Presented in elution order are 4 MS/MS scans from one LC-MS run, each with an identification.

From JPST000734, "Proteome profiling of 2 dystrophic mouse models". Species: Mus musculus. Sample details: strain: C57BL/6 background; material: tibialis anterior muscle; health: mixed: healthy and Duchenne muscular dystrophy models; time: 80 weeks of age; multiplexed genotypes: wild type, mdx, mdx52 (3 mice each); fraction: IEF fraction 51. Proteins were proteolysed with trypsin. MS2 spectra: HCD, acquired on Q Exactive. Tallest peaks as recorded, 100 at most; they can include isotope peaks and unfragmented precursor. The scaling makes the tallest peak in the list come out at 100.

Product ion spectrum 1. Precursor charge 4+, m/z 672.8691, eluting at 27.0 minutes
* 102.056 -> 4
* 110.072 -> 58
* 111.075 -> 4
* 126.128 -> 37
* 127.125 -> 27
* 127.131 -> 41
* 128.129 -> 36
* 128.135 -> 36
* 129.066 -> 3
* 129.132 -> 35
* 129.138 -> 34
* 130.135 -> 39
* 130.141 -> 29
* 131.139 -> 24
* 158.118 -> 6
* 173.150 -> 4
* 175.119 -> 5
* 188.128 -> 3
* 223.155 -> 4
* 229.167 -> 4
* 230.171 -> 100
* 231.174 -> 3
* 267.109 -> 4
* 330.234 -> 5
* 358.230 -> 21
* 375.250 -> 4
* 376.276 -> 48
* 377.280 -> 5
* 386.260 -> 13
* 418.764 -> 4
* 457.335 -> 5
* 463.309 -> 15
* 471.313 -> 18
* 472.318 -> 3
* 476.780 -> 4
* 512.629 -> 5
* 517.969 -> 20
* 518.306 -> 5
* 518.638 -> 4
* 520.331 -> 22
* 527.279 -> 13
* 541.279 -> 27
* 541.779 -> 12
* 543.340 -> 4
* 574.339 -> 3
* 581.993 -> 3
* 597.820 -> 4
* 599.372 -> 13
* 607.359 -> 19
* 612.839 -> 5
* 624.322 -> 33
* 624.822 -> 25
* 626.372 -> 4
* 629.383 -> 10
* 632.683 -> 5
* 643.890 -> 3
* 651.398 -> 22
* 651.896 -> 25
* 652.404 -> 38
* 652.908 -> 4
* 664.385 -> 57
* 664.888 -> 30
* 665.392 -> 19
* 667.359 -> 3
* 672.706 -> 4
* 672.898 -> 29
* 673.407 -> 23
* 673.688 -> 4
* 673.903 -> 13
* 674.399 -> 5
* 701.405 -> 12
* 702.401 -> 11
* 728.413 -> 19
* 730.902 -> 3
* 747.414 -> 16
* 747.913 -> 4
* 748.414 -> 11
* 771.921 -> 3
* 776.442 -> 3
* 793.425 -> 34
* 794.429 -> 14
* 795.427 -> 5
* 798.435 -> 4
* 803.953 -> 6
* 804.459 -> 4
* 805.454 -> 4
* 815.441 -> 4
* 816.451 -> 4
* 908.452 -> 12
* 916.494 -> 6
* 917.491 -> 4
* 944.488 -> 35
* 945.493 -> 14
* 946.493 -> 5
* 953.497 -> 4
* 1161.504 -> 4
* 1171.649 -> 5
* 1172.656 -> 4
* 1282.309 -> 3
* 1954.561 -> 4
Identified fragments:
mz,ion
376.276,y1
463.309,y2
520.331,y3
607.359,y4
793.425,y6
908.452,y7
747.414,y10++
803.953,y11++
581.993,y12+++
358.230,b1
471.313,b2
599.372,b3
728.413,b4
815.441,b5
944.488,b6
541.279,b7++
597.820,b8++
776.442,b9++
517.969,b9+++
223.155,y2-H2O++
330.234,a1
916.494,a6
267.109,int EH
457.335,int K(tmt)V
701.405,int K(tmt)VEN(deam)
102.056,imm(E)
110.072,imm(H)
230.171,intact tag
126.128,reporter ion
127.125,reporter ion
127.131,reporter ion
128.129,reporter ion
128.135,reporter ion
129.132,reporter ion
129.138,reporter ion
130.135,reporter ion
130.141,reporter ion
131.139,reporter ion
111.075,imm(H) M+1
231.174,intact tag M+1
377.280,y1 M+1
472.318,b2 M+1
518.306,b9+++ M+1
518.638,b9+++ M+2
541.779,b7++ M+1
747.913,y10++ M+1
794.429,y6 M+1
795.427,y6 M+2
804.459,y11++ M+1
816.451,b5 M+1
917.491,a6 M+1
945.493,b6 M+1
946.493,b6 M+2
Assignment: (tmt)-QIQESEHIK(tmt)VEN(deam)GESGSK(tmt) isolated at M+1
P(correct): 90%
Theoretical neutral mass: 2686.4382 Da; Cleavages seen: 15 of 17

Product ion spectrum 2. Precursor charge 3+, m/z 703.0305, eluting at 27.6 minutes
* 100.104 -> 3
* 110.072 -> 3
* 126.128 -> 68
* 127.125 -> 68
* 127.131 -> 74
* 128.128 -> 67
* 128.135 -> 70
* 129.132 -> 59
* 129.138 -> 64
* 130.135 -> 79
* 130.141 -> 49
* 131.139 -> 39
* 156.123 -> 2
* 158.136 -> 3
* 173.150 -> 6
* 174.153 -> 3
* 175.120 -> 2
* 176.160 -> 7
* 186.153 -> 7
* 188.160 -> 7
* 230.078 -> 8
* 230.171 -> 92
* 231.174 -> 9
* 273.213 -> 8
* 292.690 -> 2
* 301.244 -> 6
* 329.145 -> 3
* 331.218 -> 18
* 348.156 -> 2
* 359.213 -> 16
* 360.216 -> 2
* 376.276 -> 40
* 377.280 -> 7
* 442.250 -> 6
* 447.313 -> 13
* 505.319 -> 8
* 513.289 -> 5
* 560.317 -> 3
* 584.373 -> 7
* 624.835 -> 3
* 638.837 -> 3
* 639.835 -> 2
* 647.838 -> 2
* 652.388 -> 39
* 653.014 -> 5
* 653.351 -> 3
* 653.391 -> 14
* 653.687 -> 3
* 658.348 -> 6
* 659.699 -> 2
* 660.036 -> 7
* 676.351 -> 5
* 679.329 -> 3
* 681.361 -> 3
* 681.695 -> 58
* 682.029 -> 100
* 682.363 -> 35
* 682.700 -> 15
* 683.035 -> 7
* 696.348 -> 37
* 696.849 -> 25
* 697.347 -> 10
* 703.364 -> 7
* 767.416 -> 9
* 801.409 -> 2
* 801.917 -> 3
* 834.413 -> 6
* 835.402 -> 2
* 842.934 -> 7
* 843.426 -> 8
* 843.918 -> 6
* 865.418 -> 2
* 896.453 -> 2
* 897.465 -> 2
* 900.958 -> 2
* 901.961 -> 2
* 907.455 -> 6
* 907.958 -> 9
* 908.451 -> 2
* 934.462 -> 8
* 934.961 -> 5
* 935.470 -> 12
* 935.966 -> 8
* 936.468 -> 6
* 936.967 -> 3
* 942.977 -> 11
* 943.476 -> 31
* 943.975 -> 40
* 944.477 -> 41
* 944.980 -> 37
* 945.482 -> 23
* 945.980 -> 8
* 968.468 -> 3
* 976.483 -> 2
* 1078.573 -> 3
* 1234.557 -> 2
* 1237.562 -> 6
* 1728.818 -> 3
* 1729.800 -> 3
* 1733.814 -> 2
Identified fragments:
mz,ion
376.276,y1
505.319,y2
652.388,y3
767.416,y4
896.453,y5
359.213,b1
442.250,b2-CH4SO
513.289,b3-CH4SO
331.218,a1
681.695,precursor-CH4SO+++
230.171,intact tag
126.128,reporter ion
127.125,reporter ion
127.131,reporter ion
128.128,reporter ion
128.135,reporter ion
129.132,reporter ion
129.138,reporter ion
130.135,reporter ion
130.141,reporter ion
131.139,reporter ion
231.174,intact tag M+1
360.216,b1 M+1
377.280,y1 M+1
653.391,y3 M+1
682.029,precursor-CH4SO+++ M+1
682.363,precursor-CH4SO+++ M+2
682.700,precursor-CH4SO+++ M+3
Assignment: (tmt)-EM(ox)ANM(diox)K(tmt)EDFEK(tmt)
P(correct): 90%
Theoretical neutral mass: 2106.0582 Da; Cleavages seen: 6 of 10; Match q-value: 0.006

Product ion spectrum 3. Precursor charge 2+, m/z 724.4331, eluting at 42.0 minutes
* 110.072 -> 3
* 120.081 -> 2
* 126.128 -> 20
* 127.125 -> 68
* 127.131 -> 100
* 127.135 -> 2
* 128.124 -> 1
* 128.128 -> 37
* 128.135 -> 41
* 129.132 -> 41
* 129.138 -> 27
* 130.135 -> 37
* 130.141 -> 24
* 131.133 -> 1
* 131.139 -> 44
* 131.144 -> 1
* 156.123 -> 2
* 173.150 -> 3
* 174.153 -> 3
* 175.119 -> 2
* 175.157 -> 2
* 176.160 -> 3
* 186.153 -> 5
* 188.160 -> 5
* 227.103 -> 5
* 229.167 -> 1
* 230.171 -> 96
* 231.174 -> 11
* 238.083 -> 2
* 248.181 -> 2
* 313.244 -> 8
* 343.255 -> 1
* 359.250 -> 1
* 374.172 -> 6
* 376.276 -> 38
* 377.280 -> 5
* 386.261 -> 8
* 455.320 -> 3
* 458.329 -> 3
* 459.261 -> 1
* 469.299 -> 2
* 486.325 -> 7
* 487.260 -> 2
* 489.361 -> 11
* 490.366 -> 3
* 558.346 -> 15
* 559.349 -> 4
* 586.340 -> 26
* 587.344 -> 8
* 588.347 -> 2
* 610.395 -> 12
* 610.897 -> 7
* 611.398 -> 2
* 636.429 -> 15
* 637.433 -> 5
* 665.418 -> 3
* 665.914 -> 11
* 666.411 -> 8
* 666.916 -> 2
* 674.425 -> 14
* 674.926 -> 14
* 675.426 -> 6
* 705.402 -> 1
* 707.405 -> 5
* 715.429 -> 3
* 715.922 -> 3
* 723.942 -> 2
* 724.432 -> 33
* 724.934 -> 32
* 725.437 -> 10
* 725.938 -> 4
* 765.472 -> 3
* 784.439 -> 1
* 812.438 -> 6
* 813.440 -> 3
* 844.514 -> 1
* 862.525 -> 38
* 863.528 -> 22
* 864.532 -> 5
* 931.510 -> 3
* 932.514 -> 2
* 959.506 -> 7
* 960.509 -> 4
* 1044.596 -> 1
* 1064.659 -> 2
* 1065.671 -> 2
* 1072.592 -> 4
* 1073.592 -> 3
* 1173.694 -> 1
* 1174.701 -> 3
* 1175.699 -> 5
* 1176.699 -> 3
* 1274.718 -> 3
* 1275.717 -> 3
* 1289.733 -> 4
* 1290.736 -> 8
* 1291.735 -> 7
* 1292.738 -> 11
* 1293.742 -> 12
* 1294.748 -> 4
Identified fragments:
mz,ion
376.276,y1
489.361,y2
636.429,y3
765.472,y4
862.525,y5
586.340,b2
812.438,b4
959.506,b5
1072.592,b6
359.250,y1-NH3
844.514,y5-H2O
558.346,a2
784.439,a4
931.510,a5
1044.596,a6
715.429,precursor-H2O++
715.922,precursor-NH3++
724.432,precursor++
374.172,int PEF
487.260,int PEFL
120.081,imm(F)
230.171,intact tag
126.128,reporter ion
127.125,reporter ion
127.131,reporter ion
127.135,reporter ion
128.124,reporter ion
128.128,reporter ion
128.135,reporter ion
129.132,reporter ion
129.138,reporter ion
130.135,reporter ion
130.141,reporter ion
131.133,reporter ion
131.139,reporter ion
131.144,reporter ion
231.174,intact tag M+1
377.280,y1 M+1
490.366,y2 M+1
559.349,a2 M+1
587.344,b2 M+1
588.347,b2 M+2
637.433,y3 M+1
724.934,precursor++ M+1
725.437,precursor++ M+2
725.938,precursor++ M+3
813.440,b4 M+1
863.528,y5 M+1
864.532,y5 M+2
932.514,a5 M+1
960.509,b5 M+1
1073.592,b6 M+1
Assignment: (tmt)-QK(succ)PEFLK(tmt)
P(correct): 90%
Theoretical neutral mass: 1446.8488 Da; Cleavages seen: 5 of 6; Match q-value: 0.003

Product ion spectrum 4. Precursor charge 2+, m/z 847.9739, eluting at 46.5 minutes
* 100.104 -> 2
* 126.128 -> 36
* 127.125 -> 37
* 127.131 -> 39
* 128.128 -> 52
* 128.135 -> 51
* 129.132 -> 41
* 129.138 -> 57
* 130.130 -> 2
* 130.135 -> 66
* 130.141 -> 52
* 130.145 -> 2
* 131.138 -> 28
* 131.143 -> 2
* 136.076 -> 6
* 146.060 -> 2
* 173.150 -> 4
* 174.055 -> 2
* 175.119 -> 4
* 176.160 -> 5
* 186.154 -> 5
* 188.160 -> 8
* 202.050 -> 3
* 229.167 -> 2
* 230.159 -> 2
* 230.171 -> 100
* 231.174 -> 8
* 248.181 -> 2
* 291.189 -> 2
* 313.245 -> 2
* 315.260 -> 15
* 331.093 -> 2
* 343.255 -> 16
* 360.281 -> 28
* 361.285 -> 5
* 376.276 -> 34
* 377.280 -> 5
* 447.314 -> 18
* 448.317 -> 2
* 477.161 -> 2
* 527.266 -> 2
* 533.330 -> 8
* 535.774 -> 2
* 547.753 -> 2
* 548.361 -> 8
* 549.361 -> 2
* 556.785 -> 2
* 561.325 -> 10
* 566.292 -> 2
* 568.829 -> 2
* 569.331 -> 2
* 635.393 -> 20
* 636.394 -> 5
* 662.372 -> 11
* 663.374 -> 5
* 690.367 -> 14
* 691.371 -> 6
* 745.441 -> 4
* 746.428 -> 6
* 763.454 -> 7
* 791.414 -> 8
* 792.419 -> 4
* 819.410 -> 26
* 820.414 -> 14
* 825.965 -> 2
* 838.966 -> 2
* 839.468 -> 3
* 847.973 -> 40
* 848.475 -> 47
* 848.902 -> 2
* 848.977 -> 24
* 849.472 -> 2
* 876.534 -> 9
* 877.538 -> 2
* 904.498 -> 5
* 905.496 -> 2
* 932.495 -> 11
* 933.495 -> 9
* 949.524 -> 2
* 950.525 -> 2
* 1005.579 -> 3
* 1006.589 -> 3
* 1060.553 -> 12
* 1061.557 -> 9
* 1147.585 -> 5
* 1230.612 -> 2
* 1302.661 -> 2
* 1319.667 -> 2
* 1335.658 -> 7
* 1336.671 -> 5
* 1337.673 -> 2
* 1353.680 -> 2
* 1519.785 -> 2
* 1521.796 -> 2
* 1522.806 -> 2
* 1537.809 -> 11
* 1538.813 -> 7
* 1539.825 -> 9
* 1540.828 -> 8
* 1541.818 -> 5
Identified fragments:
mz,ion
376.276,y1
447.314,y2
548.361,y3
635.393,y4
763.454,y5
876.534,y6
1005.579,y7
343.255,b1
561.325,b2
690.367,b3
819.410,b4
932.495,b5
1060.553,b6
1147.585,b7
1319.667,b9
745.441,y5-H2O
746.428,y5-NH3
1335.658,y9-NH3
1230.612,b8-H2O
315.260,a1
533.330,a2
662.372,a3
791.414,a4
904.498,a5
838.966,precursor-H2O++
847.973,precursor++
477.161,int W(diox)EE
230.171,intact tag
126.128,reporter ion
127.125,reporter ion
127.131,reporter ion
128.128,reporter ion
128.135,reporter ion
129.132,reporter ion
129.138,reporter ion
130.130,reporter ion
130.135,reporter ion
130.141,reporter ion
130.145,reporter ion
131.138,reporter ion
131.143,reporter ion
231.174,intact tag M+1
377.280,y1 M+1
448.317,y2 M+1
549.361,y3 M+1
636.394,y4 M+1
663.374,a3 M+1
691.371,b3 M+1
792.419,a4 M+1
820.414,b4 M+1
839.468,precursor-H2O++ M+1
848.475,precursor++ M+1
848.977,precursor++ M+2
849.472,precursor++ M+3
877.538,y6 M+1
905.496,a5 M+1
933.495,b5 M+1
1061.557,b6 M+1
1336.671,y9-NH3 M+1
1337.673,y9-NH3 M+2
Assignment: (tmt)-LW(diox)EELQSTAK(tmt)
P(correct): 90%
Theoretical neutral mass: 1693.9292 Da; Cleavages seen: 9 of 9; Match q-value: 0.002